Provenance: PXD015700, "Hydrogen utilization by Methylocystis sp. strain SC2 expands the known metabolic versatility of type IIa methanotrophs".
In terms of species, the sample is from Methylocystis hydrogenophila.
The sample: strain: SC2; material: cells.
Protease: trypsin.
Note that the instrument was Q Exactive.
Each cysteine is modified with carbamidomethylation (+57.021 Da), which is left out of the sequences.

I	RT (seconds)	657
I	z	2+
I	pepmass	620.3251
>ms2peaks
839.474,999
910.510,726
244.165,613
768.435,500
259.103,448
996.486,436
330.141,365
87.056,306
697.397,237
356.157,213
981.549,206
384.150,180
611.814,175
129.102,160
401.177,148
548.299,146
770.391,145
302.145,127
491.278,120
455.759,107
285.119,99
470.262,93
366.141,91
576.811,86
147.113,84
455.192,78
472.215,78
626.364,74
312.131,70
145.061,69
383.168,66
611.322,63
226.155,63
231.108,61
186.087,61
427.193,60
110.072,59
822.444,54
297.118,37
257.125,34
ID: SGNAAAAARPEPK
Certainty: 99%
Calculated mass: 1238.6367 Da | Precursor error: -0.9 ppm | Intensity explained: 93% | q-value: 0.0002 | Measured neutral mass: 1238.636 Da
Labelled peaks:
147.11  y1
244.17  y2
470.26  y4
626.36  y5
697.40  y6
768.44  y7
839.47  y8
910.51  y9
455.76  y9^2
981.55  y10
491.28  y10^2
548.30  y11^2
576.81  y12^2
145.06  b2
259.10  b3
330.14  b4
401.18  b5
472.22  b6
770.39  b9
996.49  b11
129.10  y1-18
226.16  y2-18
822.44  y8-17
312.13  b4-18
383.17  b5-18
384.15  b5-17
455.19  b6-17
231.11  a3
302.15  a4
611.32  p-18^2
611.81  p-17^2
186.09  internal NA
257.13  internal NAA
87.06  N immonium